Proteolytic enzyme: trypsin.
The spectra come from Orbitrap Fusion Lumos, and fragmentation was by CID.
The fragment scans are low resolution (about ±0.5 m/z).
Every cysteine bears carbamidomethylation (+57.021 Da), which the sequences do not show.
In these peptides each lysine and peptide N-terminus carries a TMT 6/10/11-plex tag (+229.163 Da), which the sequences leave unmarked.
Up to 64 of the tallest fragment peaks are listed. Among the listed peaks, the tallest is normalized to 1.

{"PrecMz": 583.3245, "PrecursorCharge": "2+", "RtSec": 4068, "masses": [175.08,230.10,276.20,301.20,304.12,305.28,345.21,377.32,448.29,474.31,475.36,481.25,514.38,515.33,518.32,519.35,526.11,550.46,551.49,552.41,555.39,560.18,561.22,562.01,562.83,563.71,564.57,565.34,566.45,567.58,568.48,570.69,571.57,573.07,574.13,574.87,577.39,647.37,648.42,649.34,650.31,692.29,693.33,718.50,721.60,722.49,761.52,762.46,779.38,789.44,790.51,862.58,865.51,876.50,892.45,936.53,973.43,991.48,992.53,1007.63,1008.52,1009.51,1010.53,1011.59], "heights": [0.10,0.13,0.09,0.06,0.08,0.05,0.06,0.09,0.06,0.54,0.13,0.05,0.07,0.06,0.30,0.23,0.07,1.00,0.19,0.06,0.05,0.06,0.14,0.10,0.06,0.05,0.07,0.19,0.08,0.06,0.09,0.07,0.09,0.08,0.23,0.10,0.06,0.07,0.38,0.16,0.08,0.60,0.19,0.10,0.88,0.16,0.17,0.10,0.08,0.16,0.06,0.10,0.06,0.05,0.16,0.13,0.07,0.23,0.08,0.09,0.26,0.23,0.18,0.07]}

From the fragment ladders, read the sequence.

A precursor at m/z 583.3245 with charge 2+ means a neutral mass of 1164.634 Da.

Start at 19.018 (water plus a proton) and follow the y series from the C-terminus:
y1 175.08: +156.06 = R
y2 304.12: +129.04 = E
y4 518.32: +214.20 = a gap that fits D + V, or L/I + T (order open)
y5 647.37: +129.05 = E
y6 718.50: +71.13 = A
y7 789.44: +70.94 = A
Gap between the last y ion and the whole peptide (MH+): 376.20 = F with the terminal +229.16

Start at 1.007 (a proton) and follow the b series from the N-terminus:
b1 377.32: +376.31 = F with the terminal +229.16
b2 448.29: +70.97 = A
b3 519.35: +71.06 = A
b4 648.42: +129.07 = E
b5 761.52: +113.10 = L/I
b6 862.58: +101.06 = T
b7 991.48: +128.90 = E
Subtract the last b ion from the whole peptide (MH+, less water): 156.15 = R

The peptide matched here is FAAELTER; its mass is calculated as 1164.634 Da. Telling L from I takes more than these masses.

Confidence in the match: very high
Interpreted peaks:
175.08 → y1
304.12 → y2
377.32 → b1
448.29 → b2
518.32 → y4
519.35 → b3
647.37 → y5
648.42 → b4
649.34 → b4 isotope
718.50 → y6
761.52 → b5
762.46 → b5 isotope
789.44 → y7
790.51 → y7 isotope
862.58 → b6
991.48 → b7
992.53 → b7 isotope